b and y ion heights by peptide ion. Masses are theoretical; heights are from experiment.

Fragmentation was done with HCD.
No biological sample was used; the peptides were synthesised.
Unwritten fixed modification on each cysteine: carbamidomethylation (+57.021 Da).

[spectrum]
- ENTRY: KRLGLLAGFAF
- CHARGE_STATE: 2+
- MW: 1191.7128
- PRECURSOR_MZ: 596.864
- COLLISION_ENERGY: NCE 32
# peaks
166.086 ... 100 y1
237.123 ... 50 y2
376.761 ... 12 b7²⁺
405.271 ... 11 b8²⁺
478.806 ... 27 b9²⁺
514.324 ... 28 b10²⁺
568.393 ... 14 b5
681.477 ... 18 b6
752.514 ... 33 b7
809.536 ... 57 b8
956.604 ... 60 b9
1027.641 ... 27 b10

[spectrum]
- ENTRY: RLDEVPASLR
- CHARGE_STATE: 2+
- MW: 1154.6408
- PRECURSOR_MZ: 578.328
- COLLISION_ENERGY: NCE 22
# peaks
175.119 ... 50 y1
270.192 ... 13 b2
385.219 ... 76 b3
386.222 ... 11 y7²⁺
514.262 ... 48 b4
543.325 ... 15 y5
613.330 ... 31 b5
642.393 ... 59 y6
771.436 ... 100 y7
886.463 ... 12 y8
981.536 ... 52 b9
999.547 ... 17 y9

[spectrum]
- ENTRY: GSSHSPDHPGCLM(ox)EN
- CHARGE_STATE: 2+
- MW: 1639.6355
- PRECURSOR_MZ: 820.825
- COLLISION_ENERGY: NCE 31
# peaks
369.152 ... 48 b4
409.139 ... 16 y3
456.184 ... 100 b5
560.217 ... 30 b11²⁺
616.759 ... 34 b12²⁺
668.263 ... 22 b7
690.277 ... 43 b13²⁺
754.798 ... 38 b14²⁺
805.322 ... 80 b8
836.328 ... 91 y7
959.397 ... 12 b10
973.387 ... 18 y8
1185.466 ... 43 y10
1232.511 ... 20 b12
1272.498 ... 22 y11

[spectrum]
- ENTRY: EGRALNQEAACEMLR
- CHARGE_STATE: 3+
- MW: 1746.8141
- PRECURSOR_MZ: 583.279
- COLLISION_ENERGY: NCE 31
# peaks
175.119 ... 30 y1
288.203 ... 6 y2
321.172 ... 3 b6²⁺
354.662 ... 12 y5²⁺
385.201 ... 16 b7²⁺
390.181 ... 5 y6²⁺
419.243 ... 17 y3
449.723 ... 19 b8²⁺
527.294 ... 14 b5
548.286 ... 34 y4
641.337 ... 32 b6
708.317 ... 71 y5
769.395 ... 27 b7
779.354 ... 100 y6
787.359 ... 5 b14²⁺
850.391 ... 94 y7
898.438 ... 14 b8
969.475 ... 7 b9
979.434 ... 26 y8

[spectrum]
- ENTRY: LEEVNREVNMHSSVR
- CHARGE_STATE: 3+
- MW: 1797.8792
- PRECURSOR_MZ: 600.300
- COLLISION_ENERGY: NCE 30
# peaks
175.119 ... 9 y1
243.134 ... 25 b2
293.159 ... 12 y5²⁺
358.679 ... 6 y6²⁺
361.219 ... 4 y3
371.198 ... 1 b6²⁺
372.177 ... 6 b3
415.701 ... 2 y7²⁺
435.719 ... 3 b7²⁺
448.251 ... 31 y4
465.235 ... 5 y8²⁺
485.254 ... 2 b8²⁺
542.275 ... 6 b9²⁺
585.310 ... 21 y5
607.795 ... 4 b10²⁺
607.807 ... 4 y10²⁺
664.828 ... 17 y11²⁺
676.325 ... 6 b11²⁺
714.362 ... 22 y12²⁺
716.351 ... 8 y6
719.841 ... 1 b12²⁺
778.884 ... 100 y13²⁺
830.394 ... 9 y7
843.405 ... 68 y14²⁺
870.432 ... 8 b7
929.462 ... 1 y8
969.500 ... 4 b8
1083.543 ... 8 b9
1214.583 ... 7 b10

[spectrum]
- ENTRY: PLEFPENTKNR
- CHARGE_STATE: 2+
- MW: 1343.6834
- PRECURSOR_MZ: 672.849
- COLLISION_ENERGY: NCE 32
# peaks
175.119 ... 37 y1
211.144 ... 66 b2
340.187 ... 76 b3
429.725 ... 14 y7²⁺
487.255 ... 37 b4
503.259 ... 16 y8²⁺
567.781 ... 16 y9²⁺
624.323 ... 23 y10²⁺
632.347 ... 14 y5
858.443 ... 100 y7
1005.511 ... 33 y8
1134.554 ... 30 y9

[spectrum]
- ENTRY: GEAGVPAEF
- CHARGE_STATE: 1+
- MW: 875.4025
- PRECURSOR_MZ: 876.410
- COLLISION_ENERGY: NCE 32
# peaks
166.086 ... 3 y1
187.071 ... 7 b2
258.108 ... 10 b3
295.129 ... 16 y2
315.130 ... 18 b4
366.166 ... 8 y3
414.198 ... 5 b5
463.219 ... 100 y4
511.251 ... 1 b6
562.287 ... 2 y5
582.288 ... 1 b7
711.331 ... 2 b8

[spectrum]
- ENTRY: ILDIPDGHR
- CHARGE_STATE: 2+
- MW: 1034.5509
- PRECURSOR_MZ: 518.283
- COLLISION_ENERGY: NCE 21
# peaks
175.119 ... 8 y1
227.175 ... 26 b2
291.143 ... 2 y5²⁺
342.202 ... 40 b3
347.685 ... 3 y6²⁺
369.199 ... 3 y3
405.199 ... 10 y7²⁺
455.286 ... 17 b4
461.741 ... 14 y8²⁺
484.226 ... 2 y4
581.279 ... 100 y5
694.363 ... 11 y6
809.390 ... 67 y7
861.446 ... 2 b8
922.474 ... 3 y8